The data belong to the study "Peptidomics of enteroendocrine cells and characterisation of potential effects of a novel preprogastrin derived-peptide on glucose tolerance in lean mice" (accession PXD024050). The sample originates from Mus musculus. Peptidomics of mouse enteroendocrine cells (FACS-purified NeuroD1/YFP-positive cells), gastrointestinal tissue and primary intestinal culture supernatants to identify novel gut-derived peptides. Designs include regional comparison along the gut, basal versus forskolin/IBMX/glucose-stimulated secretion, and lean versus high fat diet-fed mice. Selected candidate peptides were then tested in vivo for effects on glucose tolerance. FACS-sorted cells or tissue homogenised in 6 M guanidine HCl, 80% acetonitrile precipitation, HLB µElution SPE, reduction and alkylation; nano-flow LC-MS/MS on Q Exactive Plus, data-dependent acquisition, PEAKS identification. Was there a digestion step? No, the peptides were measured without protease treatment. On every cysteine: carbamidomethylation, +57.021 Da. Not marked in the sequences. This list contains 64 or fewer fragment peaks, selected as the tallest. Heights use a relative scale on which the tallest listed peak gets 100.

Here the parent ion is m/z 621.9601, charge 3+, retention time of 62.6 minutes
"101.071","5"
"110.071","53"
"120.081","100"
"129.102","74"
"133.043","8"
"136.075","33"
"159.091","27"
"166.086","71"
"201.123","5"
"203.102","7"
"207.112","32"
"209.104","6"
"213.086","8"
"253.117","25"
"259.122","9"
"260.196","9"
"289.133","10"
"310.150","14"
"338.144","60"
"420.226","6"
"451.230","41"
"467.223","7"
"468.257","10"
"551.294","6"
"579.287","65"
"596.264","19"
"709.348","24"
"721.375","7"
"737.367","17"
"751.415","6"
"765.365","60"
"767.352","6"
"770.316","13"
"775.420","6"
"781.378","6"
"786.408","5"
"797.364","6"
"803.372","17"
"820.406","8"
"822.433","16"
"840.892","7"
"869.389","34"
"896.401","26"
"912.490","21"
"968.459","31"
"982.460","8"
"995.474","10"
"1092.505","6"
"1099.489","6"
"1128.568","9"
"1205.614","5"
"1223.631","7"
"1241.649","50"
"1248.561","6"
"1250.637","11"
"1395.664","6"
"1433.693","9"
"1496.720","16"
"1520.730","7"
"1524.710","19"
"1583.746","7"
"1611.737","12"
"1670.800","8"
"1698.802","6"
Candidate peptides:
1) (+42.01)-SAHLQWMVVRNCSSF (confidence 99%)
Modifications: acetylation on the N-terminus
Calculated monoisotopic mass: 1862.8556 Da
Error: +1.5 ppm
Source protein: Large ribosomal subunit protein eL28 (Rpl28, P41105)
Protein positions: 2-16
Order not shown by the fragments: S1-H3, N11-C12
Peak identities: Imm-F = 120.08, y1 = 166.09, b5 = 579.29, b6 = 765.37, b3 = 338.14, Imm-H = 110.07, b4 = 451.23, y7 = 869.39, y8 = 968.46, Imm-W = 159.09, b7 = 896.40, y2 = 253.12, b12 = 1524.71, a6 = 737.37, a12 = 1496.72, a3 = 310.15, y6 = 770.32, b13 = 1611.74, b10 = 1250.64, b8 = 995.47, Imm-C(cam) = 133.04, b14-18^2+ = 840.89, a13 = 1583.75, internal AH = 209.10, a5 = 551.29, b13-18^2+ = 797.36, y9 = 1099.49, Imm-Q = 101.07